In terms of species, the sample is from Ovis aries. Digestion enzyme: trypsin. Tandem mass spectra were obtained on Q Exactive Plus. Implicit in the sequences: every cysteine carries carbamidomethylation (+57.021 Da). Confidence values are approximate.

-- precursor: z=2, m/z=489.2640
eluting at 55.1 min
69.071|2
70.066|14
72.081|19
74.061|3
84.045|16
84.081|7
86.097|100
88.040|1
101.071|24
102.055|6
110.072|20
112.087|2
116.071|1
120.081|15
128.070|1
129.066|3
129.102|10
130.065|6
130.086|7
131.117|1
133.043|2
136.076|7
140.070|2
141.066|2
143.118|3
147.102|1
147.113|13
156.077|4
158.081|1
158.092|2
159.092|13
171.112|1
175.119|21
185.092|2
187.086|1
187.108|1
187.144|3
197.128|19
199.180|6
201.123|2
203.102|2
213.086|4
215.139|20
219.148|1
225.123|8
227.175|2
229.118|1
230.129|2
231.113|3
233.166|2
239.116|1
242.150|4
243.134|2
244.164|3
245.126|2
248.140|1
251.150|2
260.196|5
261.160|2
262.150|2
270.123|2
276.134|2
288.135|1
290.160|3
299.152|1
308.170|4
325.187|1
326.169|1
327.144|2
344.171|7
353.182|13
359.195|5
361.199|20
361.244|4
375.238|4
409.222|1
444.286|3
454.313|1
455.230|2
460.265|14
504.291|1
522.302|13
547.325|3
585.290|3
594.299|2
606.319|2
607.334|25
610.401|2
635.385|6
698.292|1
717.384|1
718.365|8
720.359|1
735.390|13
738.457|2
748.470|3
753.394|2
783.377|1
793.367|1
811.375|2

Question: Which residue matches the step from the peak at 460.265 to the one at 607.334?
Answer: They sit 147.069 apart, and that matches phenylalanine (F) (residue mass 147.068).

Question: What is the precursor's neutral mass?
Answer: Neutral mass: 976.513 Da; formula: (m/z − 1.00728) × 2.

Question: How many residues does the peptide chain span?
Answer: 7 residues.

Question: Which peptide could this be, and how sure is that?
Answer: ELQFVWR
Assignment confidence: 99%
Other candidates: none

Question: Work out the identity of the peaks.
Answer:
  72.081 immonium V
  84.045 immonium E-H2O
  86.097 immonium L/I
  101.071 immonium Q
  102.055 a1
  112.087 immonium R-NH3
  120.081 immonium F
  158.092 y1-NH3
  159.092 immonium W
  175.119 y1
  215.139 a2
  225.123 b2-H2O
  242.150 LQ internal
  243.134 b2
  248.140 QF-CO internal
  276.134 QF internal
  344.171 y2-NH3
  353.182 b3-H2O
  361.199 y2
  460.265 y3
  607.334 y4
  718.365 y5-NH3
  735.390 y5

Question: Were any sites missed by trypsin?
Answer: Missed cleavages: none.

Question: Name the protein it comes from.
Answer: Uncharacterized protein (LOC101117846, A0AC11CUK2), residues 189 to 195; it is shared, with other genes numbering 3.